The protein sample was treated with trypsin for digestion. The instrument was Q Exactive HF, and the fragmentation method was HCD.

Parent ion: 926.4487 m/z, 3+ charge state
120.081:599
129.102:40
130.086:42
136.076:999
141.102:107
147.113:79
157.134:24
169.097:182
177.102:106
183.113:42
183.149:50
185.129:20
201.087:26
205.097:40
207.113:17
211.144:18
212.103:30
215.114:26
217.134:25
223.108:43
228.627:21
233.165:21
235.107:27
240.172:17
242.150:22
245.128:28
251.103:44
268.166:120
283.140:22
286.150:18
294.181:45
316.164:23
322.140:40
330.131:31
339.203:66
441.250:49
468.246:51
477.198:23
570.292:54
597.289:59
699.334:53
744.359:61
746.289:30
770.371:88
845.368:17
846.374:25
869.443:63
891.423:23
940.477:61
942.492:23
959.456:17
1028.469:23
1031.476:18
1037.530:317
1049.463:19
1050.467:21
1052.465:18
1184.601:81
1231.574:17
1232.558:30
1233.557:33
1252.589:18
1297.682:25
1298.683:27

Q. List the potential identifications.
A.
  GFPNASEEDVLSYALFPAVAEEFFK (very high)

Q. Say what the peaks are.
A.
120.081	immonium F
129.102	y_1-18
130.086	y_1-17
136.076	immonium Y
141.102	internal PA-28
147.113	y_1
157.134	internal AL-28
169.097	internal PA
177.102	a_2
185.129	internal AL
201.087	internal AE
205.097	b_2
207.113	internal YA-28
212.103	internal PN
217.134	internal FP-28
223.108	internal SY-28
235.107	internal YA
242.150	internal AVA
245.128	internal FP
251.103	internal SY
268.166	internal PAV
283.140	internal PNA
294.181	y_2
316.164	internal FPA
322.140	internal SYA
330.131	internal AEE
339.203	internal PAVA
441.250	y_3
468.246	internal PAVAE
477.198	internal AEEF
570.292	y_4
597.289	internal PAVAEE
699.334	y_5
770.371	y_6
869.443	y_7
940.477	y_8
1037.530	y_9
1184.601	y_10
1297.682	y_11
1298.683	y_11 iso1

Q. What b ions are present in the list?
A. b2.

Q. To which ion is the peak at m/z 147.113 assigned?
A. Ion y_1 is the peak at m/z 147.113: the last residue (K), charge 1+.

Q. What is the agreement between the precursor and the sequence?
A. That is an error of -1.1 ppm, since the calculated m/z is 926.4497.

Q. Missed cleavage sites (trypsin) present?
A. There are none.